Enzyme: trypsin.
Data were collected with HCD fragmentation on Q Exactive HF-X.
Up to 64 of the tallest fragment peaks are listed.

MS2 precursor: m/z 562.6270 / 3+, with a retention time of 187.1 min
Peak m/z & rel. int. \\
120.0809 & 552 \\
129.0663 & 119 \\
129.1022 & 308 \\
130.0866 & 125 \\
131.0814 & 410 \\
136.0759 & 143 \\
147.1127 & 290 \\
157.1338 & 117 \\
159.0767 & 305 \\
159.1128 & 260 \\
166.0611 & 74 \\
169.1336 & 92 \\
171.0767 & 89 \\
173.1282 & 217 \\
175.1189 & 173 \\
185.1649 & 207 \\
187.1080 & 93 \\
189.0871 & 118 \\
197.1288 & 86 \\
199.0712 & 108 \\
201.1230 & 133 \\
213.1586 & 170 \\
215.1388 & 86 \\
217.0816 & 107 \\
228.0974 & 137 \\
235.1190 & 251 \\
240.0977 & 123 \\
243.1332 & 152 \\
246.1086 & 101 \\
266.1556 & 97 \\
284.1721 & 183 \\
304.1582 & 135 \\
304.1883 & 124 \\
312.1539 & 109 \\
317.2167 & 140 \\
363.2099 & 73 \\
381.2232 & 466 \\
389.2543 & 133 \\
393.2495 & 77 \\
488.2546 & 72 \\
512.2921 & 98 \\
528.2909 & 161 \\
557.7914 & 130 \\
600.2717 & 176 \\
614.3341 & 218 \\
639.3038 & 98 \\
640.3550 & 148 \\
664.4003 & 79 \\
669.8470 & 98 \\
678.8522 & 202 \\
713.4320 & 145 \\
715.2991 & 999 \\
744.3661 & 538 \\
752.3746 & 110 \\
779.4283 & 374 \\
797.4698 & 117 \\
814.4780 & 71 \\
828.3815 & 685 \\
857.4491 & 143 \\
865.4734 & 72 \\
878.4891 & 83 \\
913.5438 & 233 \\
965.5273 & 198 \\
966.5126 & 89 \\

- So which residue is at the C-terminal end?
  R (arginine).

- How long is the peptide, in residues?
  Number of residues: 14.

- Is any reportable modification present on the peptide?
  Yes. Mods: carboxymethylation on C6.

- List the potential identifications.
  ESLELC[+58.0055]RPVLQQGR
Assignment confidence: 0.99

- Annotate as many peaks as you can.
  175.1189 y1 | 189.0871 a2 | 199.0712 b2-H2O | 217.0816 b2 | 312.1539 b3-H2O | 488.2546 y4 | 557.7914 y9^2 | 614.3341 y10^2 | 669.8470 y11-H2O^2 | 678.8522 y11^2 | 715.2991 b6-H2O

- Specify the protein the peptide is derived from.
  Clathrin heavy chain 1 (Cltc, Q68FD5, Mus musculus), residues 431 to 444 (not unique: other genes encoding it, 2).

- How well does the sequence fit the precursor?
  Taking 562.6262 as the calculated m/z, the error equals +1.5 ppm.

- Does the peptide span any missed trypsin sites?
  It has none.